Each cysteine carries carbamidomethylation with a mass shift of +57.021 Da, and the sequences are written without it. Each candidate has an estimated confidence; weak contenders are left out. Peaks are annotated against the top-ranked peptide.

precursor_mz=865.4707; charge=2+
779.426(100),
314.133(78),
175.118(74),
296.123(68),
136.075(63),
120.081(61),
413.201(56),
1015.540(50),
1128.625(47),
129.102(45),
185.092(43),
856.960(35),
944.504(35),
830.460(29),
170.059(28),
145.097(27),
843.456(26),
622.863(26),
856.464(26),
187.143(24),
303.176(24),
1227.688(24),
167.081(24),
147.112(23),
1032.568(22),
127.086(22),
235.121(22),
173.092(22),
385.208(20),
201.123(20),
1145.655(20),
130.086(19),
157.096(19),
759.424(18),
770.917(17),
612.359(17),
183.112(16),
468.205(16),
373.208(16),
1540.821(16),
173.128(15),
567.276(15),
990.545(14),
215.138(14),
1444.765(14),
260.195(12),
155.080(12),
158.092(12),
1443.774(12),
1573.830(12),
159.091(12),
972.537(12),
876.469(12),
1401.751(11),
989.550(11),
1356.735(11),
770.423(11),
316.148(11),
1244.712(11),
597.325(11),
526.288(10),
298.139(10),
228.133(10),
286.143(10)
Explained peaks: 120.08 -> imm F | 145.10 -> a2 | 155.08 -> b2-H2O | 157.10 -> int(PS-CO) | 158.09 -> y1-NH3 | 167.08 -> int(PS-H2O) | 173.09 -> b2 | 175.12 -> y1 | 185.09 -> int(PS) | 296.12 -> int(PSE-H2O) | 298.14 -> int(SEV-H2O) | 303.18 -> y2 | 314.13 -> int(PSE) | 316.15 -> int(SEV) | 413.20 -> int(PSEV) | 468.21 -> b5-H2O | 526.29 -> int(PSEVL) | 567.28 -> b6-H2O | 597.33 -> int(PSEVLA) | 612.36 -> y5-NH3 | 622.86 -> y11 2+ | 759.42 -> y6-NH3 | 770.42 -> y14-H2O 2+ | 770.92 -> y14-NH3 2+ | 779.43 -> y14 2+ | 830.46 -> y7-NH3 | 856.46 -> prec-H2O 2+ | 856.96 -> prec-NH3 2+ | 944.50 -> y8-NH3 | 1015.54 -> y9-NH3 | 1032.57 -> y9 | 1128.63 -> y10-NH3 | 1145.66 -> y10 | 1227.69 -> y11-NH3 | 1244.71 -> y11 | 1356.74 -> y12-NH3 | 1443.77 -> y13-NH3 | 1540.82 -> y14-NH3
Proposed peptides:
  ATPSEVLANAFGLRQR, 90%
Elemental formula: C75H124N24O23
Monoisotopic mass: 1728.9271 Da
Backbone bonds with an ion: 6 of 15
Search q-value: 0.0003

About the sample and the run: Proteins were subjected to digestion with trypsin. Fragmentation | HCD.